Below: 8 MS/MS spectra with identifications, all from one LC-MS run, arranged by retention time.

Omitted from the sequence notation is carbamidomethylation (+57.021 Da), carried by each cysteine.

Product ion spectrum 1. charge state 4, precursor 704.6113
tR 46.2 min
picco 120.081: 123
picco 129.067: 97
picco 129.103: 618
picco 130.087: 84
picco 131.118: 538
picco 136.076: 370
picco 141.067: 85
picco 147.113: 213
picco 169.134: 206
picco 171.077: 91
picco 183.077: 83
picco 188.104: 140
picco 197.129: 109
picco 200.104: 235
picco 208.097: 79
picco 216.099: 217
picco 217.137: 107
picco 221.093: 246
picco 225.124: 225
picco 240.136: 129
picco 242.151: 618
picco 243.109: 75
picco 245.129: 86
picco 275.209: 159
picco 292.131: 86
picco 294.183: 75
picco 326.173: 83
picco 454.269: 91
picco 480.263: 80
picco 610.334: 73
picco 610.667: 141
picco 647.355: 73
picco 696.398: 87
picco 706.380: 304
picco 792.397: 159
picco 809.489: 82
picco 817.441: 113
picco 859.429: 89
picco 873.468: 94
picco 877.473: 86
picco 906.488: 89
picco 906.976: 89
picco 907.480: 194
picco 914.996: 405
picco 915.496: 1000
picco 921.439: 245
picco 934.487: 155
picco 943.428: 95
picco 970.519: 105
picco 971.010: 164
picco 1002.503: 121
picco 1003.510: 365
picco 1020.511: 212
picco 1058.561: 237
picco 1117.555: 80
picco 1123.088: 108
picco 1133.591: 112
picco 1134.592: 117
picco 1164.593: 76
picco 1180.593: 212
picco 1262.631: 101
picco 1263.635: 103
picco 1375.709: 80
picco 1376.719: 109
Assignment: LQNTDEGTQPVEKLEIVECDLEKK (90%)
Modifications: only the fixed ones | Molecular formula: C119H199N31O45S | Precursor mass error: +7.2 ppm
Peaks accounted for:
147.113	y1
275.209	y2
792.397	y6
921.439	y7
1020.511	y8
1133.591	y9
1262.631	y10
1375.709	y11
914.996	y15^2+
610.334	y15^3+
242.151	b2
129.103	y1-H2O
130.087	y1-NH3
1002.503	y8-H2O
906.488	y15-NH3^2+
970.519	y16-NH3^2+
225.124	b2-NH3
1003.510	b18-H2O^2+
326.173	int(PVE)
454.269	int(PVEK)
696.398	int(PVEKLE)
610.667	y15^3+ iso1
1134.592	y9 iso1
1263.635	y10 iso1
1376.719	y11 iso1

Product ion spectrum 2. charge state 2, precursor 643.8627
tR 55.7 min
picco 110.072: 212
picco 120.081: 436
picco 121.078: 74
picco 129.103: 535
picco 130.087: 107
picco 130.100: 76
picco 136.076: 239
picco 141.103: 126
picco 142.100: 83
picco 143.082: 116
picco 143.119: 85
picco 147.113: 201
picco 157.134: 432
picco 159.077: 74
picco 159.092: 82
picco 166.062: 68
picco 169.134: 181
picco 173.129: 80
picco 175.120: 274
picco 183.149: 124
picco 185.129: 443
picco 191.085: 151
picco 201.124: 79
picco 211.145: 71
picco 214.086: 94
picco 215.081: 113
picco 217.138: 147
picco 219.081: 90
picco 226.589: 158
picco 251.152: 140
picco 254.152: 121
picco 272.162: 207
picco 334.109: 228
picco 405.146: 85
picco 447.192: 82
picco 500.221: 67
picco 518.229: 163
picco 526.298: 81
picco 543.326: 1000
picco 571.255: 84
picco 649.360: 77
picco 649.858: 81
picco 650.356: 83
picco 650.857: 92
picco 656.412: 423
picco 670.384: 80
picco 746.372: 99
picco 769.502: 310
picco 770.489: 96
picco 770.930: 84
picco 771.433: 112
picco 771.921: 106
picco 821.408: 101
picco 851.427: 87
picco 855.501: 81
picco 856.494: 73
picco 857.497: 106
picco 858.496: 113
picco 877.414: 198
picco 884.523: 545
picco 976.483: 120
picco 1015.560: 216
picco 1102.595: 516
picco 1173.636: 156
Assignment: IASMDIIPASLR (99%)
Modifications: none | Molecular formula: C56H99N15O17S | Precursor mass error: +3.4 ppm
Peaks accounted for:
175.120	y1
543.326	y5
656.412	y6
769.502	y7
884.523	y8
1015.560	y9
1102.595	y10
1173.636	y11
185.129	b2
272.162	b3
518.229	b5
526.298	y5-NH3
254.152	b3-H2O
500.221	b5-H2O
157.134	a2
159.077	int(AS)
173.129	int(SL-CO)
183.149	int(IP-CO)
191.085	int(SM-CO)
201.124	int(SL)
211.145	int(IP)
219.081	int(SM)
334.109	int(SMD)
405.146	int(ASMD)
447.192	int(SMDI)

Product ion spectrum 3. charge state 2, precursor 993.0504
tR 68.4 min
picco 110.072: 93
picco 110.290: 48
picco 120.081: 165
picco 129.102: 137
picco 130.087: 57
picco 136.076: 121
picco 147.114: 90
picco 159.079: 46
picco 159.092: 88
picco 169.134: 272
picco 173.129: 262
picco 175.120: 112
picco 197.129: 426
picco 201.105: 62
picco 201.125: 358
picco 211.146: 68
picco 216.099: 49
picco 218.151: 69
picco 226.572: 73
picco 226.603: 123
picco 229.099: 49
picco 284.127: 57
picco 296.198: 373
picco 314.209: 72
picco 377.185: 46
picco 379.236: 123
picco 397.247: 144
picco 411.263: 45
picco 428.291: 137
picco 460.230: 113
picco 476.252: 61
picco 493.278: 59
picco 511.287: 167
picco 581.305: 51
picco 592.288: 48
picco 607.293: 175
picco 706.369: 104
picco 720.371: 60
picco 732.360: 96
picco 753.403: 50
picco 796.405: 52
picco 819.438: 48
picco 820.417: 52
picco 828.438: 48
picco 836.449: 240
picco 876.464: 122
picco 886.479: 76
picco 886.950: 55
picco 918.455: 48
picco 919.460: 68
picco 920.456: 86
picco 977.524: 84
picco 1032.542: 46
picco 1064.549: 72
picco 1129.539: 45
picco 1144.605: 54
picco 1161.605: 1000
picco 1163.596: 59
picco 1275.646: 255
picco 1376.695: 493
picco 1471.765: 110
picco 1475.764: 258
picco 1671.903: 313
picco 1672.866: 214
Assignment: SLIPVVTNPSTGLVFGNNR (99%)
Modifications: none | Molecular formula: C88H145N25O27 | Precursor mass error: +6.1 ppm
Peaks accounted for:
175.120	y1
460.230	y4
607.293	y5
706.369	y6
819.438	y7
876.464	y8
977.524	y9
1064.549	y10
1161.605	y11
581.305	y11^2+
1275.646	y12
1376.695	y13
1475.764	y14
1671.903	y16
836.449	y16^2+
201.125	b2
314.209	b3
411.263	b4
296.198	b3-H2O
173.129	a2
159.079	int(TG)
169.134	int(PV-CO)
197.129	int(PV)
211.146	int(IP)
216.099	int(TN)
397.247	int(PVVT)
511.287	int(PVVTN)
120.081	imm. F

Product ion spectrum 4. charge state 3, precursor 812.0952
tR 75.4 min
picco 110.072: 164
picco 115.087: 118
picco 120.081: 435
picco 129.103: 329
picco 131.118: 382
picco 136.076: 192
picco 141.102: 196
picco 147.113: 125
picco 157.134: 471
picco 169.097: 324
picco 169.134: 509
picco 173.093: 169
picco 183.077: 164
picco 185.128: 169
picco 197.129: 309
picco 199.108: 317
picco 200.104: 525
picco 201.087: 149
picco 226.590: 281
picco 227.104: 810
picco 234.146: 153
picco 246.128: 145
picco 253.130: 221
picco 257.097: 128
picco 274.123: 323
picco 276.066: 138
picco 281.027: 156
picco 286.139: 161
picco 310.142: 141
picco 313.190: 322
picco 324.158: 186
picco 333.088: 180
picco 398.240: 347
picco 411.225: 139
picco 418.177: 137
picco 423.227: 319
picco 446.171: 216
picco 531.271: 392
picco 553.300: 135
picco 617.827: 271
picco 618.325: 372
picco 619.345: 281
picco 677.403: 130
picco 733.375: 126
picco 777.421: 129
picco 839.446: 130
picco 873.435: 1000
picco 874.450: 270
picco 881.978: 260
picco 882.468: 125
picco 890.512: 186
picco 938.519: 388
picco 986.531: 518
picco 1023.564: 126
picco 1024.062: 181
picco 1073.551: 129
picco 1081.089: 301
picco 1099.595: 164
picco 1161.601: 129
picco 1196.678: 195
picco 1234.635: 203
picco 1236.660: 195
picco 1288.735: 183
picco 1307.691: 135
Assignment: ICDGILNVLEAHLIPSASPAESK (99%)
Modifications: only the fixed ones | Molecular formula: C106H176N28O35S | Precursor mass error: +2.6 ppm
Peaks accounted for:
147.113	y1
234.146	y2
531.271	y5
873.435	y9
986.531	y10
1099.595	y11
1236.660	y12
1307.691	y13
881.978	y17^2+
938.519	y18^2+
1023.564	y20^2+
1081.089	y21^2+
274.123	b2
446.171	b4
129.103	y1-H2O
173.093	y3-H2O^2+
246.128	a2
418.177	a4
286.139	int(DGI)
333.088	int(CDG)
398.240	int(GILN)
110.072	imm. H
1024.062	y20^2+ iso1

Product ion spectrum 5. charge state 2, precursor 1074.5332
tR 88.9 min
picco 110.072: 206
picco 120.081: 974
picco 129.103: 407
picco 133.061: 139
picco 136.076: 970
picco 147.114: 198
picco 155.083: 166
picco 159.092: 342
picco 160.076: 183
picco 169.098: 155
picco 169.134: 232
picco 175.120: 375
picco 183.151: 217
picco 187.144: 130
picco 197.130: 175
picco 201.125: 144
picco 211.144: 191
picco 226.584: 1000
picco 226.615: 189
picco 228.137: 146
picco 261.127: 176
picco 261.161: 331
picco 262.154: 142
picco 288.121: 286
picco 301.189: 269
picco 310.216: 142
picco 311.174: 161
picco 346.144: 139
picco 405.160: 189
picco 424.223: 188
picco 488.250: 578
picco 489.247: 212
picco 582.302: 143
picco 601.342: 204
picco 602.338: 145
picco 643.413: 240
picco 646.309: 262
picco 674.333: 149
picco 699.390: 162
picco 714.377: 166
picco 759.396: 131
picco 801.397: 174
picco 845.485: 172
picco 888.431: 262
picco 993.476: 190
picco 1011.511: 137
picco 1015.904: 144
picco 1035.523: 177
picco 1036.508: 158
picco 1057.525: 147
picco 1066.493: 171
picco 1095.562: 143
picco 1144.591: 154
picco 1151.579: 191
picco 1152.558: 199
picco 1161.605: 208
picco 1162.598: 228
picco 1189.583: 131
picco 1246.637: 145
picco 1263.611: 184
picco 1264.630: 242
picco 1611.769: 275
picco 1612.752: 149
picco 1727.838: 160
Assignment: FLYLSNFDLFSSPAANWR (90%)
Modifications: none | Molecular formula: C103H142N24O27 | Precursor mass error: +2.0 ppm
Peaks accounted for:
175.120	y1
714.377	y6
801.397	y7
888.431	y8
1263.611	y11
1611.769	y14
261.161	b2
424.223	b3
1095.562	b9-H2O
120.081	imm. F
136.076	imm. Y
159.092	imm. W

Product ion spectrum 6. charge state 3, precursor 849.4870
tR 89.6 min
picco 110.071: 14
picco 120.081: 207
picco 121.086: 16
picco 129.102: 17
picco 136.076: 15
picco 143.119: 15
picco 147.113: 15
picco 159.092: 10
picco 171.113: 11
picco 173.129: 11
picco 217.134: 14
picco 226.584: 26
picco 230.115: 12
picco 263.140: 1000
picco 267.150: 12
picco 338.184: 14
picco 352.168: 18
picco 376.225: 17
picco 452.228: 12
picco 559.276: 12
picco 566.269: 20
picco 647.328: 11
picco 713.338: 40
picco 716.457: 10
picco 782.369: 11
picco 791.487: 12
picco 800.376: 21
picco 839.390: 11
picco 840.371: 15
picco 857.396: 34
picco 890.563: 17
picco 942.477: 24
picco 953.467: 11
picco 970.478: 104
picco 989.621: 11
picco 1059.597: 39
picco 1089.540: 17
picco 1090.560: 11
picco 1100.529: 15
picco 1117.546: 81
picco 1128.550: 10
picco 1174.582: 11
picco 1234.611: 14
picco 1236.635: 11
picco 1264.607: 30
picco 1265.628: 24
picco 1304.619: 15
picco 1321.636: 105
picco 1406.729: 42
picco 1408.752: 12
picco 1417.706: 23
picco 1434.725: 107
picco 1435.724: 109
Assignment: KHIIEGIVVGLDNVDEVIELITK (90%)
Modifications: none | Molecular formula: C115H196N28O36 | Precursor mass error: +1.0 ppm
Peaks accounted for:
147.113	y1
716.457	y6
1059.597	y9
791.487	b7
890.563	b8
989.621	b9
129.102	y1-H2O
110.071	imm. H

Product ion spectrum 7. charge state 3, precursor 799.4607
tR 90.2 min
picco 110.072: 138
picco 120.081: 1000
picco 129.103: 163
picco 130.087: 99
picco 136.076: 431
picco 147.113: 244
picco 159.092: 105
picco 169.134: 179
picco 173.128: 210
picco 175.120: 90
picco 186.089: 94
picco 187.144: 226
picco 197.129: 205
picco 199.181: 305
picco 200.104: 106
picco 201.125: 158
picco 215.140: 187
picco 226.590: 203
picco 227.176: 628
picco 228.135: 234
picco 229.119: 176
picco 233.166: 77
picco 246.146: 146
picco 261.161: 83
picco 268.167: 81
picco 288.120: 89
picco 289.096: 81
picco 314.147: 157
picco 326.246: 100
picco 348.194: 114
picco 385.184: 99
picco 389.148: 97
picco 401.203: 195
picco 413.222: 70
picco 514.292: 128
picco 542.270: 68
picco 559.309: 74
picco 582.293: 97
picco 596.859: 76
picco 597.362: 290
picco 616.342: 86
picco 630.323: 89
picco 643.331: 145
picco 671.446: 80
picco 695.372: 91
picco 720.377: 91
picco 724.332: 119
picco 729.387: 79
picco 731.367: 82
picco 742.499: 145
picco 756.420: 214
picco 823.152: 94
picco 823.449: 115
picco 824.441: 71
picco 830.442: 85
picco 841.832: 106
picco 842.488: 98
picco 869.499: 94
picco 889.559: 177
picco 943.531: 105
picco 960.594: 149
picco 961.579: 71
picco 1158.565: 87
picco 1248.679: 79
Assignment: ILVPVAADQIQCQAFAALQVLK (90%)
Modifications: only the fixed ones | Molecular formula: C109H182N28O30S | Precursor mass error: +12.7 ppm
Peaks accounted for:
147.113	y1
671.446	y6
889.559	y8
960.594	y9
1248.679	y11
227.176	b2
326.246	b3
129.103	y1-H2O
130.087	y1-NH3
199.181	a2
268.167	int(PVA)
582.293	int(PVAADQ)
120.081	imm. F
Likely interfering peptide: ITGEILEIVAGANAQV (2+, m/z 799.44): b2 215.140, y2 246.146, b4 401.203, b5 514.292, y7 630.323, y8 729.387, b7 756.420, b8 869.499

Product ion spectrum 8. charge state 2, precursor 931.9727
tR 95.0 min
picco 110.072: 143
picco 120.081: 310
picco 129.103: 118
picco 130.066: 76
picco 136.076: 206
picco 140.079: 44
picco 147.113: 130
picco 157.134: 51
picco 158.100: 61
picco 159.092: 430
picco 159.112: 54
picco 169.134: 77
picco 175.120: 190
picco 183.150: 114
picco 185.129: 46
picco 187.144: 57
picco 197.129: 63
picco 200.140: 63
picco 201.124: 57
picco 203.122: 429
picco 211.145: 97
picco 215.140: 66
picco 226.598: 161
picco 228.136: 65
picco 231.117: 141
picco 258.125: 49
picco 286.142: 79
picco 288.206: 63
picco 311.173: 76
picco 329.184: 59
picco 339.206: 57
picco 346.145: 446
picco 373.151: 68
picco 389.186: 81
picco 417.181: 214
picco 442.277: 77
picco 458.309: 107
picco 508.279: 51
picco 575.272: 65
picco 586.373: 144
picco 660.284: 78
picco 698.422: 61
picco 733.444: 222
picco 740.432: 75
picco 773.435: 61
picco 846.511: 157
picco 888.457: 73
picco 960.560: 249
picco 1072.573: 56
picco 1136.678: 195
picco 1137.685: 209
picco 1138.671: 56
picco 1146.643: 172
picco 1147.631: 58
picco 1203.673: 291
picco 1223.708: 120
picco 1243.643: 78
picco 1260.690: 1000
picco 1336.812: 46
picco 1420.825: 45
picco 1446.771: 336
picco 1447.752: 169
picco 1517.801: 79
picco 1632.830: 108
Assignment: MVDAWGGWNLFQGLLR (99%)
Modifications: none | Molecular formula: C87H127N23O21S | Precursor mass error: +0.6 ppm
Peaks accounted for:
175.120	y1
288.206	y2
458.309	y4
586.373	y5
733.444	y6
846.511	y7
960.560	y8
1146.643	y9
1203.673	y10
1260.690	y11
1446.771	y12
1517.801	y13
1632.830	y14
231.117	b2
346.145	b3
417.181	b4
660.284	b6
1243.643	y11-NH3
203.122	a2
389.186	a4
200.140	int(NL-CO)
228.136	int(NL)
258.125	int(AW)
286.142	int(VDA)
373.151	int(DAW)
120.081	imm. F
159.092	imm. W

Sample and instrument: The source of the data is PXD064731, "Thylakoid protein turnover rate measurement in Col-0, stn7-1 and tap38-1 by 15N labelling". Organism of origin: Arabidopsis thaliana. Thylakoid proteins reduced (TCEP), alkylated (iodoacetamide), trypsin in-solution digest, C18 desalting; nano-LC (Ultimate 3000, PepMap C18) on Orbitrap Exploris 240 with a long acetonitrile gradient; 15N metabolic labelling for turnover. Digest: trypsin. These are HCD spectra acquired on Orbitrap Exploris 240.